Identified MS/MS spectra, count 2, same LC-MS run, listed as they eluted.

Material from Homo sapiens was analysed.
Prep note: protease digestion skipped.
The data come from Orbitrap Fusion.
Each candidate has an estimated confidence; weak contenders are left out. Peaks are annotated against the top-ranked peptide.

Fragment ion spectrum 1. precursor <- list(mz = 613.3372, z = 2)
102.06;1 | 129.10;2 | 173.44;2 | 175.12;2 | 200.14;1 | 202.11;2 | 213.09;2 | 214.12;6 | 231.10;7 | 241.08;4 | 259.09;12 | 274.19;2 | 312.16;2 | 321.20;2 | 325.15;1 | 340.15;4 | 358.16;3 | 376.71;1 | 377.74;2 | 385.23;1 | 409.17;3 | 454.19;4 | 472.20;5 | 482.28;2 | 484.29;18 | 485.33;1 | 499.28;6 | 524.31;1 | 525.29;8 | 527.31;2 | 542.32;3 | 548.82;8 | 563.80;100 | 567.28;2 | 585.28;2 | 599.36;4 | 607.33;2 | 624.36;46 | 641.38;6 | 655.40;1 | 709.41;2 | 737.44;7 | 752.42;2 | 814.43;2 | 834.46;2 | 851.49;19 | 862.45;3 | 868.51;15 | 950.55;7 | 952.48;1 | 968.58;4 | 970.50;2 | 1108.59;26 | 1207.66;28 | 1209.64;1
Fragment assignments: 274.19 = y2 +RV | 641.38 = y5 +PNR | 321.20 = y5++ | 377.74 = y6++ +I | 868.51 = y7 +N | 484.29 = y8++ +V | 548.82 = y9++ +E | 259.09 = b2 +EE | 358.16 = b3 +V | 472.20 = b4 +N | 585.28 = b5 +I | 952.48 = b8 +PNR | 1108.59 = b9 +R | 527.31 = y4-NH3 | 624.36 = y5-NH3 | 737.44 = y6-NH3 | 851.49 = y7-NH3 | 950.55 = y8-NH3 | 241.08 = b2-H2O | 340.15 = b3-H2O | 454.19 = b4-H2O | 567.28 = b5-H2O | 102.06 = a1 | 231.10 = a2 | 214.12 = int(VN) | 524.31 = int(PNRR)
Candidate: EEVNIPNRRV
Match probability: 99%

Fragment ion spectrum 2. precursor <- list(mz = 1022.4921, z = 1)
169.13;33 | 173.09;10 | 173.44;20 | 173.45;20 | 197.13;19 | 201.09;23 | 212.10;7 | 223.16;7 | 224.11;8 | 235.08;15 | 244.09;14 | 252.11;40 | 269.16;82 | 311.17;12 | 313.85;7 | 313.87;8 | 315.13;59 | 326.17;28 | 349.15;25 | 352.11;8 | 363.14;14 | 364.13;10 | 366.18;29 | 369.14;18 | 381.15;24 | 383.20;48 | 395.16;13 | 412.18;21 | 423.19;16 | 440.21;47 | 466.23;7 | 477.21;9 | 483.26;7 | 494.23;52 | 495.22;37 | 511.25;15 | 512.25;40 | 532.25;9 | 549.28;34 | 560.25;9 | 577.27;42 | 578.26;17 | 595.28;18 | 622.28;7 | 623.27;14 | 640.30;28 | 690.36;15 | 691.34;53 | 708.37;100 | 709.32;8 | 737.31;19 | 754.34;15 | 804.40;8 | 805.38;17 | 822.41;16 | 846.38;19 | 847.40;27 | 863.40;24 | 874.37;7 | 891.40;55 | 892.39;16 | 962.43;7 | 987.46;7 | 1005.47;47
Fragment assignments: 269.16 = y2 +HI | 383.20 = y3 +N | 512.25 = y4 +E | 708.37 = y6 +PV | 822.41 = y7 +N | 201.09 = b2 +AE | 315.13 = b3 +N | 412.18 = b4 +P | 511.25 = b5 +V | 640.30 = b6 +E | 754.34 = b7 +N | 891.40 = b8 +H | 494.23 = y4-H2O | 495.22 = y4-NH3 | 690.36 = y6-H2O | 691.34 = y6-NH3 | 804.40 = y7-H2O | 805.38 = y7-NH3 | 395.16 = b4-NH3 | 622.28 = b6-H2O | 623.27 = b6-NH3 | 737.31 = b7-NH3 | 874.37 = b8-NH3 | 173.09 = a2 | 483.26 = a5 | 863.40 = a8 | 1005.47 = precursor-NH3 | 169.13 = int(PV-CO) | 197.13 = int(PV) | 212.10 = int(NP) | 224.11 = int(NH-CO) | 244.09 = int(EN) | 252.11 = int(NH) | 311.17 = int(NPV) | 326.17 = int(PVE) | 363.14 = int(ENH-H2O) | 381.15 = int(ENH) | 440.21 = int(ENPV) | 577.27 = int(PVENH)
Candidate: AENPVENHI
Match probability: 99%